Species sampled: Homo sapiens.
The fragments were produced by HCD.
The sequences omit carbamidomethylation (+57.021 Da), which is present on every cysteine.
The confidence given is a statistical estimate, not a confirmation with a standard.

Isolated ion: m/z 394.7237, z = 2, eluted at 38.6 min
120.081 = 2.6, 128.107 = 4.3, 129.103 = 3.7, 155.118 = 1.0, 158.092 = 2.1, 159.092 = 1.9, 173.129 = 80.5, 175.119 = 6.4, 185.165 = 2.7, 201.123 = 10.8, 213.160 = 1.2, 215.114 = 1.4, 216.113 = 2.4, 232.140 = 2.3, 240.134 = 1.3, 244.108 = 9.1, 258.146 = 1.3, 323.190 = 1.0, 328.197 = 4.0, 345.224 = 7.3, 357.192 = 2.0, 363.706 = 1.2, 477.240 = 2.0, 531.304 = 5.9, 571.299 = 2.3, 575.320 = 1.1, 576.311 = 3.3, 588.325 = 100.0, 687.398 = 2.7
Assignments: 175.119 [y1 +R], 232.140 [y2 +G], 345.224 [y3 +L], 531.304 [y4 +W], 588.325 [y5 +G], 687.398 [y6 +V], 201.123 [b2 +TV], 258.146 [b3 +G], 158.092 [y1-NH3], 215.114 [y2-NH3], 328.197 [y3-NH3], 571.299 [y5-NH3], 240.134 [b3-H2O], 173.129 [a2], 216.113 [internal GW-CO], 244.108 [internal GW], 357.192 [internal GWL], 159.092 [immonium W]
Candidate peptides:
  TVGWLGR: 0.99
Chemical formula: C36H57N11O9
Calculated mass: 787.4341 Da
Mass error: -1.6 ppm
Cleavages seen: 6 of 6
Protein's organism: Homo sapiens
Residues whose order the peaks leave open: none